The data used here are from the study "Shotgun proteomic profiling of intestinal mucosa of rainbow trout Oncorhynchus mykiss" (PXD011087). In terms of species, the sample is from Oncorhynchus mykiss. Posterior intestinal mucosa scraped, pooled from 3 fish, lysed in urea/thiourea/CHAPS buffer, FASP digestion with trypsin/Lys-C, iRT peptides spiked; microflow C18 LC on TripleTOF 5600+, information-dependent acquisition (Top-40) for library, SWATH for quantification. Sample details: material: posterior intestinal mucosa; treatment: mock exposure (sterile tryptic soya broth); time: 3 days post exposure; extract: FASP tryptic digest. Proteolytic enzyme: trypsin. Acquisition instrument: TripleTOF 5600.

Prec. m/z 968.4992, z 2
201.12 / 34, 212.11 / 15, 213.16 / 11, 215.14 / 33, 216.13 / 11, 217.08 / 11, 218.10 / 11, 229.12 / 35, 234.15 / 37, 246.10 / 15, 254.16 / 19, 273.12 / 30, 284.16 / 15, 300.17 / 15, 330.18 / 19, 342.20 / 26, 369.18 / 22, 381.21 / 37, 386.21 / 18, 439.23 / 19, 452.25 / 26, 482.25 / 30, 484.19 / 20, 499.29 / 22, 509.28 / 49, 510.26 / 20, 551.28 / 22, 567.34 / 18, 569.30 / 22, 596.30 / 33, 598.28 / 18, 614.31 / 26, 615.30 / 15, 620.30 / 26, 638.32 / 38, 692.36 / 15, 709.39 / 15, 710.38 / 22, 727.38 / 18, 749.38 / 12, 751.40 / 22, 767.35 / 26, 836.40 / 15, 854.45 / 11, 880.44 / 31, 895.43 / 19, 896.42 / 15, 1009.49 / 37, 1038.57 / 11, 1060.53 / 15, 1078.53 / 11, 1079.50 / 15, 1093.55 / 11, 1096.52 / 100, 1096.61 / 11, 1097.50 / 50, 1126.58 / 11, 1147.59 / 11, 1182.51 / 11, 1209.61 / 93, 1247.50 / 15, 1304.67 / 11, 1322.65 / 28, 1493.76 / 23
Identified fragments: y2 +SK = 234.15 | y3 +F = 381.21 | y4 +A = 452.25 | y5 +G = 509.28 | y6 +E = 638.32 | y7 +E = 767.35 | y8 +I = 880.44 | y9 +E = 1009.49 | y10 +S = 1096.52 | y11 +I = 1209.61 | y14 +GNL = 1493.76 | y16 2+ +LT = 854.45 | b2 +ID = 229.12 | b3 +L = 342.20 | b6 +TGN = 614.31 | y6-H2O = 620.30 | y10-NH3 = 1079.50 | y12-H2O = 1304.67 | b6-H2O = 596.30 | b7-H2O = 709.39 | b7-NH3 = 710.38 | a2 = 201.12 | internal SE = 217.08 | internal TGN = 273.12 | internal LTGN = 386.21
First choice: IDLTGNLISEIEEGAFSK (confidence 99%)
Precursor error: +0.1 ppm
Matched intensity: 54%
Cleavages seen: 14 of 17
Precursor neutral mass: 1934.984 Da
Order not shown by the fragments: I1-D2, G5-N6, S17-K18